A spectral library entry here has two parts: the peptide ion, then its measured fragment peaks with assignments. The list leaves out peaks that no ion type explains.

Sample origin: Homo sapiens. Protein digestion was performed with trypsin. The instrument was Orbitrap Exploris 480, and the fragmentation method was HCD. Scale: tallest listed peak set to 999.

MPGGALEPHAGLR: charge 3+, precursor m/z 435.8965
175.119 382 y1+
271.178 129 y2-NH3+
277.165 165 y5++
325.690 594 y6++
345.225 141 y3+
392.216 340 y12+++
416.262 336 y4+
539.292 292 y11++
587.820 192 y12++
650.373 999 y6+
779.415 340 y7+
892.506 133 y8+
1077.582 159 y11+
P(correct): 0.99